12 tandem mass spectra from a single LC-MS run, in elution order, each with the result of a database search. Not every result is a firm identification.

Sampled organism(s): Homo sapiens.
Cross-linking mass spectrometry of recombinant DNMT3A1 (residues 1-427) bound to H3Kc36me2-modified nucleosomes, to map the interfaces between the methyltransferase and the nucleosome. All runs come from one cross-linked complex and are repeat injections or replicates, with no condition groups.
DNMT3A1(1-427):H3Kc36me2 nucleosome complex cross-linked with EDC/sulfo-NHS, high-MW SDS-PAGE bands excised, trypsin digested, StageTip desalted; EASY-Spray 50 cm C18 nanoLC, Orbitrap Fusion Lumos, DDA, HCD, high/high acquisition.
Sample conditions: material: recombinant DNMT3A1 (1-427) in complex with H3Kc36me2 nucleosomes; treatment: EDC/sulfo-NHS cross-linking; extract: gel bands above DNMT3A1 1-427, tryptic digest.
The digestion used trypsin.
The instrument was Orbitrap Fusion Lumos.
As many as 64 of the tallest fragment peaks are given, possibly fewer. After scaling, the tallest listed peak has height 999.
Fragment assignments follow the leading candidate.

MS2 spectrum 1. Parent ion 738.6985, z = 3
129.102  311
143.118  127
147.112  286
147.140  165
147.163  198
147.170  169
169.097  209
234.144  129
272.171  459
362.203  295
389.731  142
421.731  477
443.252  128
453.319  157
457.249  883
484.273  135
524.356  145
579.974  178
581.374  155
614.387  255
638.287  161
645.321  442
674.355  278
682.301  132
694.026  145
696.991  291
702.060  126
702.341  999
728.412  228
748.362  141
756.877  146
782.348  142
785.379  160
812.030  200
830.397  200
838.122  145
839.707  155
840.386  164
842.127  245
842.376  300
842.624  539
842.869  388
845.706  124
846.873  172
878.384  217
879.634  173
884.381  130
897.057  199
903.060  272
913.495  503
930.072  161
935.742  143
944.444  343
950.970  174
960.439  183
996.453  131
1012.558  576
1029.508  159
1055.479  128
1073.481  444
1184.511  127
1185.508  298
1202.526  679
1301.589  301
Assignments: 129.102: y1-H2O, 147.112: y1, 362.203: y3, 421.731: b8²⁺, 457.249: b9²⁺, 645.321: y6, 702.341: y7, 728.412: b7, 748.362: b14-NH3²⁺, 756.877: b14²⁺, 785.379: b15²⁺, 830.397: y8, 913.495: b9, 944.444: y9, 1012.558: b10, 1055.479: y10-H2O, 1073.481: y10, 1184.511: y11-H2O, 1185.508: y11-NH3, 1202.526: y11, 1301.589: y12
Possible sequences:
1. AK(cam)VIAGMNAVEENQGPGESQK (prob. 50%)
2. AKVIAGM(cam)NAVEENQGPGESQK (prob. 15%)
3. none of these (prob. 35%)
Localization is not certain.

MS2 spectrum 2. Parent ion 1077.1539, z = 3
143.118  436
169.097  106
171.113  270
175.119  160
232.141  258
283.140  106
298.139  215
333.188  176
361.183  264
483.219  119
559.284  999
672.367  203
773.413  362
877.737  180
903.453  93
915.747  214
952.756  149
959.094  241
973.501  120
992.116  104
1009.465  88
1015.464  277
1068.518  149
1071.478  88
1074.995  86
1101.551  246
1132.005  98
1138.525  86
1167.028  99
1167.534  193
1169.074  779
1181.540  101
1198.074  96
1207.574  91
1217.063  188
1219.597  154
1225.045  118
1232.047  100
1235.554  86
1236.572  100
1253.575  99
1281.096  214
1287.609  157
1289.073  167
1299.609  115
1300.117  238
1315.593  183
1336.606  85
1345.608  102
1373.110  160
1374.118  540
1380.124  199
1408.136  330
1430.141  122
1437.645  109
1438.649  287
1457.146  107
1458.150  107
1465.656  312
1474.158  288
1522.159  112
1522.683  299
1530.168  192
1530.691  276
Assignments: 175.119: y1, 232.141: y2, 283.140: b4, 298.139: PAE internal, 361.183: y3, 483.219: b6, 1015.464: y29³⁺, 1071.478: precursor-NH3³⁺, 1074.995: b23-NH3²⁺, 1181.540: y21²⁺, 1217.063: y22²⁺, 1281.096: y24²⁺, 1336.606: y25-H2O²⁺, 1345.608: y25²⁺, 1374.118: y26²⁺, 1437.645: b16, 1438.649: y27²⁺, 1465.656: y28-NH3²⁺, 1474.158: y28²⁺, 1522.683: y29²⁺
Possible sequences:
1. GGAPAEGEGAAETLPEASRAVEN(deam)GC(cam)C(cam)TPKEGR (prob. 60%)
2. none of these (prob. 40%)

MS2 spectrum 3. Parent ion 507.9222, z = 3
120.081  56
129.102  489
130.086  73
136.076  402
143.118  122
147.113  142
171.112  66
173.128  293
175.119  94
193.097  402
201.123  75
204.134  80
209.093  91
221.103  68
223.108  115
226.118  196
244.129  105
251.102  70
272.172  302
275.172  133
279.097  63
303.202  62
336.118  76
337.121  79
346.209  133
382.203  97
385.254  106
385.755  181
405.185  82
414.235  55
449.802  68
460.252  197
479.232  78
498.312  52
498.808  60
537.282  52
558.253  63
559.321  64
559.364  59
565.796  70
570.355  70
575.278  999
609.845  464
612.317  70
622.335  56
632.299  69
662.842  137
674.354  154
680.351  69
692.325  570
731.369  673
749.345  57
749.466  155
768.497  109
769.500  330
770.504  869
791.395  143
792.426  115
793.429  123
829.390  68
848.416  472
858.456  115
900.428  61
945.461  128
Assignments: 129.102: y1-H2O, 130.086: y1-NH3, 136.076: imm. Y, 147.113: y1, 201.123: y2-NH3, 251.102: a2, 275.172: y3, 279.097: b2, 346.209: y4, 414.235: DIK(cam) internal, 460.252: y5, 558.253: y6-NH3, 565.796: y11²⁺, 575.278: y6, 622.335: y12²⁺, 674.354: y7, 692.325: b5, 731.369: y8, 791.395: b6, 848.416: b7, 945.461: y10
Possible sequences:
1. YDIK(cam)DVGVDNAGAK (prob. 55%)
2. (cam)-YDIKDVGVDNAGAK (prob. 15%)
3. none of these (prob. 30%)
Localization is not certain.

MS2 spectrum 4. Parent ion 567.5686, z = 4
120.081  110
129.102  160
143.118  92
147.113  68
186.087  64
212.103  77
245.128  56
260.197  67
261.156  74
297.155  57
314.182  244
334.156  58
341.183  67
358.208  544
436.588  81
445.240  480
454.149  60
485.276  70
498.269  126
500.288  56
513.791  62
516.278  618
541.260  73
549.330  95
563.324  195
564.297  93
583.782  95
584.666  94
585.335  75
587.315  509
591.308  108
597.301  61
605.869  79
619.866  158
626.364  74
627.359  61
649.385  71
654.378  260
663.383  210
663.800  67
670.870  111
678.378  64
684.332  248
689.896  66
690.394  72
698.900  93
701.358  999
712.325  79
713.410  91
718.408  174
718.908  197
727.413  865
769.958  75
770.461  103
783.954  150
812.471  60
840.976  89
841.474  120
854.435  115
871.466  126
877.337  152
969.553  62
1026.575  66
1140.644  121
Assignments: 120.081: imm. F, 129.102: y1-H2O, 147.113: y1, 186.087: GQ internal, 212.103: PN internal, 245.128: PF internal, 261.156: y2, 297.155: b3-NH3, 314.182: b3, 341.183: y3-NH3, 358.208: y3, 445.240: y4, 485.276: b9²⁺, 498.269: b5, 500.288: PFVGV internal, 513.791: b10²⁺, 516.278: y5, 563.324: b11²⁺, 584.666: b18³⁺, 587.315: y6, 619.866: b12²⁺, 626.364: b6, 654.378: b13-H2O²⁺, 663.383: b13²⁺, 684.332: y7-NH3, 689.896: b14-H2O²⁺, 690.394: b14-NH3²⁺, 698.900: b14²⁺, 701.358: y7, 718.408: b15-H2O²⁺, 718.908: b15-H2O²⁺ M+1, 727.413: b15²⁺, 783.954: b16²⁺, 840.976: b17²⁺, 841.474: b17²⁺ M+1, 854.435: y9-NH3, 871.466: y9, 969.553: b9, 1026.575: b10
Possible sequences:
1. KGQPSKPFVGVLSAGINAASPNK (prob. 99%)
Calculated monoisotopic mass: 2266.2434 Da
Bonds covered: 17 of 22
Protein: Maltose/maltodextrin-binding periplasmic protein (malE, P0AEX9)
Protein's organism: Escherichia coli

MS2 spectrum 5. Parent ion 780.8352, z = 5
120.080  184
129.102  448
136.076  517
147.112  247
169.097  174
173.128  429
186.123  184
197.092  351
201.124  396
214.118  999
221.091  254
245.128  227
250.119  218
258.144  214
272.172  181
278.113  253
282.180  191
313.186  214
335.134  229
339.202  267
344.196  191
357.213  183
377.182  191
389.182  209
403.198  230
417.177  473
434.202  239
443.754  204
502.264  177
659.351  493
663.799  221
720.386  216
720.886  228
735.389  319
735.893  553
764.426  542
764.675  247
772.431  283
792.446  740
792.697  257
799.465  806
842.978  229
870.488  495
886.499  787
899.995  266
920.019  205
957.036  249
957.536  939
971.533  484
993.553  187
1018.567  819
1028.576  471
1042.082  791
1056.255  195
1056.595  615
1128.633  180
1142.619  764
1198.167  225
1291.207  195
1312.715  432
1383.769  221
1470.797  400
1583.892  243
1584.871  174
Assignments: 120.080: imm. F, 129.102: y1-H2O, 136.076: imm. Y, 147.112: y1, 186.123: a2, 197.092: b2-NH3, 201.124: y2-NH3, 214.118: b2, 221.091: YG internal, 245.128: PF internal, 250.119: NY-CO internal, 258.144: KE internal, 278.113: NY internal, 313.186: PSK internal, 335.134: NYG internal, 344.196: PFV internal, 357.213: GVTV internal, 377.182: b3, 417.177: b4-NH3, 434.202: b4, 443.754: y8²⁺, 659.351: PTFKGQ internal, 735.893: y15²⁺, 792.446: y16²⁺, 799.465: y7, 870.488: y18²⁺, 886.499: y8, 899.995: b17-H2O²⁺, 920.019: y19²⁺, 957.536: y9, 993.553: y20²⁺, 1018.567: y30³⁺, 1028.576: y10, 1042.082: y21²⁺, 1056.255: y31³⁺, 1056.595: y31³⁺ M+1, 1142.619: y11, 1198.167: y24²⁺, 1312.715: y13, 1383.769: y14, 1470.797: y15, 1583.892: y16
Possible sequences:
1. VNYGVTVLPTFKGQPSKPFVGVLSAGINAASPNKELAK isolated at M+1 (prob. 98%)
Calculated monoisotopic mass: 3898.1357 Da
Bonds covered: 20 of 37
Protein: Maltose/maltodextrin-binding periplasmic protein (malE, P0AEX9)
Protein's organism: Escherichia coli

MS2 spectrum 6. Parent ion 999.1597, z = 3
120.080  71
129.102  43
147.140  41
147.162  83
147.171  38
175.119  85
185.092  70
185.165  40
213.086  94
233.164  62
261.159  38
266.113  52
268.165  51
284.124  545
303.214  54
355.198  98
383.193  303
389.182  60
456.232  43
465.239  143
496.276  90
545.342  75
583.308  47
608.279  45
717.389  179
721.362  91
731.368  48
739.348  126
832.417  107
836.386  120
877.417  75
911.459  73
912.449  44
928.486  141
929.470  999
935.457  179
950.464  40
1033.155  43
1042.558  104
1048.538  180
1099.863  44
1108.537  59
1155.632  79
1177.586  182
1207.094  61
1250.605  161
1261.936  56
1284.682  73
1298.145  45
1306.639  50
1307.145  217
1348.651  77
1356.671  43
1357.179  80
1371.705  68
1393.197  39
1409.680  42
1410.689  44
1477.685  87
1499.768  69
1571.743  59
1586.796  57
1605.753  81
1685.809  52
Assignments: no ion series assigned
Possible sequences: no confident match

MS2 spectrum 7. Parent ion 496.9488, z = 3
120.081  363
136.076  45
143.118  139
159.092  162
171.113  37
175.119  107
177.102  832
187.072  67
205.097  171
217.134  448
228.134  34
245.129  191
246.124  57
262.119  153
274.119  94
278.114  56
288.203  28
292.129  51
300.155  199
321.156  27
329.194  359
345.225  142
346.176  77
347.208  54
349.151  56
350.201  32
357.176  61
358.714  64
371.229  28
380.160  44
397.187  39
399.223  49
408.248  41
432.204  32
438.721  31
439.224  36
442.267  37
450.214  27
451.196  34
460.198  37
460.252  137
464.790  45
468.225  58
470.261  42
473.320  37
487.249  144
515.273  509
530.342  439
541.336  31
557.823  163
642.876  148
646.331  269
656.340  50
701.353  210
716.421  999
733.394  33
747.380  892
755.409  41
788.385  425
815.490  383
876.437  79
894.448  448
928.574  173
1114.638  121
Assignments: 120.081: imm. F, 143.118: GI-CO internal, 159.092: imm. W, 171.113: GI internal, 175.119: y1, 177.102: a2, 187.072: GE internal, 205.097: b2, 228.134: GIG internal, 262.119: b3, 288.203: y2, 300.155: IGE internal, 350.201: y5-NH3²⁺, 357.176: GIGE internal, 358.714: y5²⁺, 399.223: GELV internal, 408.248: y6²⁺, 464.790: y7²⁺, 473.320: y3, 530.342: y4, 557.823: y9²⁺, 642.876: y11²⁺, 656.340: b7-H2O, 716.421: y5, 755.409: b8-H2O, 815.490: y6, 928.574: y7, 1114.638: y9
Possible sequences:
1. GFGIGELVWGK(cam)LR (prob. 70%)
2. none of these (prob. 30%)

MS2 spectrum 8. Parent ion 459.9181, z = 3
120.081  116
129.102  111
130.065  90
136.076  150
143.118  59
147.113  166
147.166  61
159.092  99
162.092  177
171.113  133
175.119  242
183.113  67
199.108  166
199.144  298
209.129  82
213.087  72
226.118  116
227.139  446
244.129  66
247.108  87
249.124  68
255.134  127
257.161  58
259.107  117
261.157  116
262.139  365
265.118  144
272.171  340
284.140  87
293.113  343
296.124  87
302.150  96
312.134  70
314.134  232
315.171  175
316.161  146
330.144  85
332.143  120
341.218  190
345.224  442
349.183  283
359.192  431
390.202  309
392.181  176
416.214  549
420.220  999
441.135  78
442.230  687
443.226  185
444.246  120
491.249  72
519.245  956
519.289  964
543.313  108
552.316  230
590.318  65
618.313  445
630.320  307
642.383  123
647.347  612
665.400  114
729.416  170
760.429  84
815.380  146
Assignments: 136.076: imm. Y, 143.118: VA-CO internal, 171.113: VA internal, 175.119: y1, 199.144: a2, 209.129: b2-H2O, 227.139: b2, 265.118: YE-CO internal, 293.113: YE internal, 315.171: y6-H2O²⁺, 341.218: VLQ internal, 349.183: y3, 390.202: b3, 392.181: YEV internal, 420.220: y4, 491.249: a4, 519.245: b4, 519.289: y5, 590.318: a5, 618.313: b5, 630.320: y6-NH3, 647.347: y6, 760.429: y7
Possible sequences:
1. (ac)-AIYEVLQVASSR (prob. 85%)
2. none of these (prob. 15%)
Calculated monoisotopic mass: 1376.7300 Da
Bonds covered: 9 of 11
Protein: DNA (cytosine-5)-methyltransferase 3A (DNMT3A, Q9Y6K1)
Protein's organism: Homo sapiens

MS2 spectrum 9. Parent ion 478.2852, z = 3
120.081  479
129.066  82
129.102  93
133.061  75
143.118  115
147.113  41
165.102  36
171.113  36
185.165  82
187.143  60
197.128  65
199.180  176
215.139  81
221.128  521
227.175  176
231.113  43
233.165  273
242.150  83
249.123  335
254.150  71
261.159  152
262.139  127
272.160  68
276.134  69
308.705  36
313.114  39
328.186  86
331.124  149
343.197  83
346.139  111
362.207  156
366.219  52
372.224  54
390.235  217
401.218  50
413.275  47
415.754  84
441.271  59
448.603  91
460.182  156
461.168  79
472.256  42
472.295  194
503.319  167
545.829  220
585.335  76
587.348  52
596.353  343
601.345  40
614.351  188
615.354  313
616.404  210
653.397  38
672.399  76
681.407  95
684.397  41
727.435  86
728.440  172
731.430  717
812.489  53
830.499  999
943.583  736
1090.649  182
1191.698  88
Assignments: 120.081: imm. F, 129.066: b2, 129.102: y1-H2O, 143.118: GL-CO internal, 147.113: y1, 171.113: GL internal, 187.143: LT-CO internal, 197.128: LT-H2O internal, 199.180: LI-CO internal, 215.139: LT internal, 221.128: TF-CO internal, 227.175: LI internal, 231.113: TF-H2O internal, 233.165: FL-CO internal, 242.150: b3, 249.123: TF internal, 254.150: GLT-H2O internal, 261.159: FL internal, 262.139: y2, 272.160: GLT internal, 308.705: y5²⁺, 328.186: LVD internal, 343.197: b4, 362.207: LTF internal, 366.219: y6²⁺, 372.224: y3-H2O, 390.235: y3, 415.754: y7²⁺, 441.271: LVDL internal, 472.256: b5-H2O, 472.295: y8²⁺, 503.319: y4, 545.829: y9²⁺, 585.335: b6-H2O, 587.348: y10-H2O²⁺, 596.353: y10²⁺, 616.404: y5, 672.399: y12-H2O²⁺, 681.407: y12²⁺, 731.430: y6, 812.489: y7-H2O, 830.499: y7, 943.583: y8, 1090.649: y9, 1191.698: y10
Possible sequences:
1. AGLTFLVDLIKN(deam)K (prob. 99%)
Calculated monoisotopic mass: 1431.8337 Da
Bonds covered: 12 of 12
Protein: Maltose/maltodextrin-binding periplasmic protein (malE, P0AEX9)
Protein's organism: Escherichia coli

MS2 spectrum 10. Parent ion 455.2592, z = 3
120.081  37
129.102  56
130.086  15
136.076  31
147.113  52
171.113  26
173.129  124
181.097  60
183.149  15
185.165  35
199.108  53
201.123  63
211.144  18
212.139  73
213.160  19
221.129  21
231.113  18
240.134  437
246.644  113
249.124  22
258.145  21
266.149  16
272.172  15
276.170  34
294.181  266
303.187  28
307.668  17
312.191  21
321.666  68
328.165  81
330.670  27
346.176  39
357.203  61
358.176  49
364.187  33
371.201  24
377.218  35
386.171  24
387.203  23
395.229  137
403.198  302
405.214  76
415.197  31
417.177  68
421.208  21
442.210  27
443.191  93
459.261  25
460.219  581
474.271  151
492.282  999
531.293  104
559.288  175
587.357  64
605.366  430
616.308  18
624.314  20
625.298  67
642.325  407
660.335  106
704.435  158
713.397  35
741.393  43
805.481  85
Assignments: 120.081: imm. F, 129.102: y1-H2O, 130.086: y1-NH3, 136.076: imm. Y, 147.113: y1, 171.113: PT-CO internal, 173.129: VT-CO internal, 181.097: PT-H2O internal, 183.149: LP-CO internal, 185.165: VL-CO internal, 199.108: PT internal, 201.123: VT internal, 211.144: LP internal, 212.139: a2, 213.160: VL internal, 221.129: TF-CO internal, 231.113: TF-H2O internal, 240.134: b2, 246.644: y4²⁺, 249.124: TF internal, 258.145: GVT internal, 276.170: y2-H2O, 294.181: y2, 303.187: y5²⁺, 312.191: LPT internal, 328.165: PTF-H2O internal, 346.176: PTF internal, 377.218: y3-H2O, 386.171: b3-NH3, 395.229: y3, 403.198: b3, 421.208: YGVT internal, 442.210: b4-H2O, 443.191: b4-NH3, 459.261: LPTF internal, 460.219: b4, 474.271: y4-H2O, 492.282: y4, 531.293: a5, 559.288: b5, 587.357: y5-H2O, 605.366: y5, 642.325: b6-H2O, 660.335: b6, 704.435: y6, 741.393: b7-H2O, 805.481: y7
Possible sequences:
1. (+26)-VNYGVTVLPTFK (prob. 90%)
Calculated monoisotopic mass: 1362.7547 Da
Bonds covered: 10 of 11
Protein: Maltose/maltodextrin-binding periplasmic protein (malE, P0AEX9)
Protein's organism: Escherichia coli

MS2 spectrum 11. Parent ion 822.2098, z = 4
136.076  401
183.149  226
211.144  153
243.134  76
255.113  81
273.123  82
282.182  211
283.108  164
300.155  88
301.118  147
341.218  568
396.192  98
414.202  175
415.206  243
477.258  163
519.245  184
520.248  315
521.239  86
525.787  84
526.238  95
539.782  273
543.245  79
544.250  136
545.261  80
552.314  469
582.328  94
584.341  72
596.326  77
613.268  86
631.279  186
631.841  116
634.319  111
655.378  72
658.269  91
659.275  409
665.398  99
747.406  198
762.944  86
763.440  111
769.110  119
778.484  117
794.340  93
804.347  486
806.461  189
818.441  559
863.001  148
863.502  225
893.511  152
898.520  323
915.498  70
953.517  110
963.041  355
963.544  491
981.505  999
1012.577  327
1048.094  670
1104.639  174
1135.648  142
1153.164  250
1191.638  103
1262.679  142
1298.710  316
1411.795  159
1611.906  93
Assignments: 136.076: imm. Y, 183.149: PI-CO internal, 211.144: PI internal, 282.182: PIA internal, 300.155: AVE internal, 341.218: y3, 521.239: b4, 539.782: b9²⁺, 552.314: y5, 596.326: b10²⁺, 631.841: b11²⁺, 634.319: b5, 665.398: y6, 747.406: b6, 762.944: y13²⁺, 763.440: y13²⁺ M+1, 769.110: y21³⁺, 778.484: y7, 806.461: y14²⁺, 818.441: b7, 863.001: y15²⁺, 863.502: y15²⁺ M+1, 893.511: y8, 898.520: y16²⁺, 963.041: y17²⁺, 963.544: y17²⁺ M+1, 981.505: b8, 1012.577: y18²⁺, 1048.094: y19²⁺, 1104.639: y20²⁺, 1135.648: y10, 1153.164: y21²⁺, 1191.638: b10, 1262.679: b11, 1298.710: y11, 1411.795: y12, 1611.906: y14
Possible sequences:
1. YNGK(cm)LIAYPIAVEALSLIYNKDLLPNPPK (prob. 70%)
2. none of these (prob. 30%)

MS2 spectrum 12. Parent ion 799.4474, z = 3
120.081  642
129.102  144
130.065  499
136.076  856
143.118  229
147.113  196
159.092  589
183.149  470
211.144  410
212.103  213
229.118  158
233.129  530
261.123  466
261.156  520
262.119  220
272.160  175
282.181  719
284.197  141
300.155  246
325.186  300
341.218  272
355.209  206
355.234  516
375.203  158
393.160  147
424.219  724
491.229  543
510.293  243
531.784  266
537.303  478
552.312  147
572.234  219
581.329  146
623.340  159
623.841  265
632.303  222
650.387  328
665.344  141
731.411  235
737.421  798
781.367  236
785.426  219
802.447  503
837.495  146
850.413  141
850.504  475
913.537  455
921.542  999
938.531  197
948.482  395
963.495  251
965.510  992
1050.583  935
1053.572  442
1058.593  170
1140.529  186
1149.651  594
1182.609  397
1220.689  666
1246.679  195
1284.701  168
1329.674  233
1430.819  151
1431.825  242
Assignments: 129.102: y1-H2O, 136.076: imm. Y, 147.113: y1, 183.149: PI-CO internal, 211.144: PI internal, 229.118: VE internal, 233.129: YP-CO internal, 261.123: YP internal, 261.156: y2, 272.160: ALS internal, 282.181: PIA internal, 284.197: IAV internal, 300.155: AVE internal, 424.219: y3, 510.293: PIAVE internal, 531.784: b9²⁺, 537.303: y4, 581.329: PIAVEA internal, 623.841: b11²⁺, 650.387: y5, 731.411: b6, 737.421: y6, 785.426: b7-NH3, 802.447: b7, 850.504: y7, 921.542: y8, 948.482: b8-NH3, 965.510: b8, 1050.583: y9, 1149.651: y10, 1220.689: y11, 1246.679: b11, 1430.819: y13, 1431.825: y13 M+1
Possible sequences:
1. (ac)-YNGKLIAYPIAVEALSLIYNK isolated at M+1 (prob. 55%)
2. YNGK(ac)LIAYPIAVEALSLIYNK isolated at M+1 (prob. 40%)
Localization is not certain.
Protein: Maltose/maltodextrin-binding periplasmic protein (malE, P0AEX9)
Protein's organism: Escherichia coli